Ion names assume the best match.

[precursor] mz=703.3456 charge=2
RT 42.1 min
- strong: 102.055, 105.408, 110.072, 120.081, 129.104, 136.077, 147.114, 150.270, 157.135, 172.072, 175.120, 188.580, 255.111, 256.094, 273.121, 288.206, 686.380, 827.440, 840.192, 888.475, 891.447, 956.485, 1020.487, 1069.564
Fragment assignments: 175.120 y1; 288.206 y2; 891.447 y7; 1020.487 y8; 172.072 b2; 273.121 b3; 827.440 y7-CH4SO; 956.485 y8-CH4SO; 255.111 b3-H2O; 256.094 b3-NH3; 102.055 imm E
Suggested sequence: NGTIEDIM(+15.99)NNLR 99%
Mods: oxidation on M8 | Molecular formula: C56H96N18O22S | Explained intensity: 47% | Bond coverage: 6 of 11 | Protein match: Small ribosomal subunit protein mS47 (EHD3, P28817) | Location: 294-305 | Species: Saccharomyces cerevisiae | Precursor neutral mass: 1404.677 Da | Order taken from the database: N1-G2, D6-N10

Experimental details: The sample material stems from Saccharomyces cerevisiae. Sample details: material: mitochondria; genotype: wild type; method: Orbitrap Exploris 480, DDA positive mode. Digestion of the proteins employed trypsin. Fragmentation by HCD.